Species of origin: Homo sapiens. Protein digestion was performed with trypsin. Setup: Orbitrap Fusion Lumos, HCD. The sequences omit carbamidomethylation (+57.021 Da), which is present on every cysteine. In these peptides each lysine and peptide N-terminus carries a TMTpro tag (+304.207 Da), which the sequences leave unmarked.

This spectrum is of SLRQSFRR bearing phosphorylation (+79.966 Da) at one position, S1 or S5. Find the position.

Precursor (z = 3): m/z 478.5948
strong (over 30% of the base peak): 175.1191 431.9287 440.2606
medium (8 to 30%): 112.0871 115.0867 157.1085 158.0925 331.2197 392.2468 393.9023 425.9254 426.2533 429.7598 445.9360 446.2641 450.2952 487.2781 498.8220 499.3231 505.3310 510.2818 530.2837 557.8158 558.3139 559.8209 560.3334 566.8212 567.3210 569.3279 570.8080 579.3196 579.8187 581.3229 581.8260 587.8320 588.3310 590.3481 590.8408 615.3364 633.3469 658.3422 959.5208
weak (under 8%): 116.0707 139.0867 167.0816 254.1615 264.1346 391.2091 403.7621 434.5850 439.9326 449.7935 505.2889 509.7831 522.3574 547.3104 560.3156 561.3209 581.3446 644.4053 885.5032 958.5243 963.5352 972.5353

So it is S5: SLRQS[Phospho]FRR. ion(s): b1 at 392.2468 and b2 at 505.3310 | fits: S5 | does not fit: S1.

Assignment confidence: 99%
Identified fragments:
175.1191: y1
331.2197: y2
392.2468: b1
505.3310: b2
157.1085: y1-H2O
158.0925: y1-NH3
547.3104: y4-H3PO4
644.4053: b3-NH3
429.7598: b5-H3PO4++
581.3446: b7-H3PO4++
445.9360: prec-H3PO4+++
112.0871: immonium R-NH3